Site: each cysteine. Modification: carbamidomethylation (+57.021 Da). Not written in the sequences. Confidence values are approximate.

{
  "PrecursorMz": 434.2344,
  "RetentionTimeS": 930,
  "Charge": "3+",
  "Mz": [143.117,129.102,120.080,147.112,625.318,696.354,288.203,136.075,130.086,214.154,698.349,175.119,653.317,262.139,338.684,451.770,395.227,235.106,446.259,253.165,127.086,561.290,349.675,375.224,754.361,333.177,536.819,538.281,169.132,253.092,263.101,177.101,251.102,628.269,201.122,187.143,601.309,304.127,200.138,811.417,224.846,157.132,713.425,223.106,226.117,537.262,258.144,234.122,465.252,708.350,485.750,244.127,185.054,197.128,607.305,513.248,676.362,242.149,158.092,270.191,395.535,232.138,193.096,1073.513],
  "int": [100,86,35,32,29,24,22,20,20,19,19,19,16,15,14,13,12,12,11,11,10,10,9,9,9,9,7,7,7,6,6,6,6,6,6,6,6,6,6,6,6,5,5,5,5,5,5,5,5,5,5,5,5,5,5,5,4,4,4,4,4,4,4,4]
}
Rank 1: VKDFIHDIGEK [confident]
Modifications: none
Theoretical neutral mass: 1299.6823 Da
Intensity explained: 33%
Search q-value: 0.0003
Residues the ladder does not order: D3-F4, G9-E10
What each peak is: 120.080 (imm F), 129.102 (y1-H2O), 130.086 (y1-NH3), 147.112 (y1), 258.144 (y2-H2O), 333.177 (y3), 349.675 (y6^2), 446.259 (y4), 537.262 (y9^2), 561.290 (y5), 601.309 (y10^2), 698.349 (y6), 811.417 (y7), 1073.513 (y9)

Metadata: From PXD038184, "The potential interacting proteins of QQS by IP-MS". This one is from Arabidopsis thaliana. Experimental condition: material: anthers; time: flower stage 12-15; extract: immunoprecipitate. The digest was prepared with trypsin. Measured on LTQ (HCD).